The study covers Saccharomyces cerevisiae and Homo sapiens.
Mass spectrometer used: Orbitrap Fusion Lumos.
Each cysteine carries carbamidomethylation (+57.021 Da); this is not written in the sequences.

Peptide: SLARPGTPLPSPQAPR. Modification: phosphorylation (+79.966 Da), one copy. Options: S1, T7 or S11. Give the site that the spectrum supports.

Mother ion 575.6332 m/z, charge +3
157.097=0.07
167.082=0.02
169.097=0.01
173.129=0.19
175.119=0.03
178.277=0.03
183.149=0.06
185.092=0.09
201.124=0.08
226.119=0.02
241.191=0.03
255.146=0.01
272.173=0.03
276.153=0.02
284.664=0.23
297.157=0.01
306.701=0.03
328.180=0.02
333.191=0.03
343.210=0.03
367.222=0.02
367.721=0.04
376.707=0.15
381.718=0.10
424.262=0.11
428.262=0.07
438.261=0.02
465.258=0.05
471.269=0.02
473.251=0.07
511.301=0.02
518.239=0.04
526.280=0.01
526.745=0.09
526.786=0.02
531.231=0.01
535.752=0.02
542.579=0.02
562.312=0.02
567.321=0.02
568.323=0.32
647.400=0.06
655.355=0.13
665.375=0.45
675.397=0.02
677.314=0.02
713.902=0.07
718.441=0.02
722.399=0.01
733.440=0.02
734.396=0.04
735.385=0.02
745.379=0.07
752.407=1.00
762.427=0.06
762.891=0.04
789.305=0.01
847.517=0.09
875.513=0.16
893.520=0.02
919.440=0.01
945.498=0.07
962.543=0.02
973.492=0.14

The modified residue is T7: SLARPGT[Phospho]PLPSPQAPR. Supporting ion data: y7++ at 376.707, y7+ at 752.407 and b9+ at 973.492. Fit: T7, not S11. Agreement with b2+ at 201.124, b4+ at 428.262 and y14++ at 762.891 is found for T7 but not for S1.

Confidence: 99%
Matched peaks: 752.41 y7+ | 665.38 b7-H3PO4+ | 568.32 y5+ | 284.66 y5++ | 173.13 a2+ | 875.51 b9-H3PO4+ | 376.71 y7++ | 973.49 b9+ | 655.36 y6+ | 381.72 b8-H3PO4++ | 185.09 int PS | 201.12 b2+ | 713.90 y14-H3PO4++ | 945.50 a9+ | 428.26 b4+ | 157.10 int PS-CO | 762.43 b8-H3PO4+ | 734.40 y7-H2O+ | 762.89 y14++ | 333.19 b7-H3PO4++ | 343.21 y3+ | 272.17 y2+ | 175.12 y1+ | 962.54 y9+ | 471.27 y4+ | 328.18 y6++ | 438.26 b9-H3PO4++ | 735.39 y7-NH3+ | 276.15 y5-NH3++ | 167.08 int PS-H2O | 226.12 int PQ | 169.10 int AP | 297.16 int PQA | 255.15 y2-NH3+